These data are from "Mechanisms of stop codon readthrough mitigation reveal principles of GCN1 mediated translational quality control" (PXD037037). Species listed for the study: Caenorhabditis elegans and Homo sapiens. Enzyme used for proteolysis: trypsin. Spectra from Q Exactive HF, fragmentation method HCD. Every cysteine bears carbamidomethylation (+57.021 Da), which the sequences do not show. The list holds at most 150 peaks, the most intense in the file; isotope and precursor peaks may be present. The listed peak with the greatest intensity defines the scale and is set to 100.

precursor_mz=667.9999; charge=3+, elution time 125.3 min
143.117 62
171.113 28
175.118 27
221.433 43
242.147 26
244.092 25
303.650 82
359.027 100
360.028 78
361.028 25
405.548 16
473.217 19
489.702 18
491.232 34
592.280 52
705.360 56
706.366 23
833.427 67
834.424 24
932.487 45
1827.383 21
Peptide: GLAEDIENEVVQITW(ox)NR, 75%
Explained peaks:
143.117 → a2
171.113 → b2
175.118 → y1
242.147 → b3
244.092 → int EN
491.232 → y3
592.280 → y4
705.360 → y5
706.366 → y5 iso1
833.427 → y6
834.424 → y6 iso1
932.487 → y7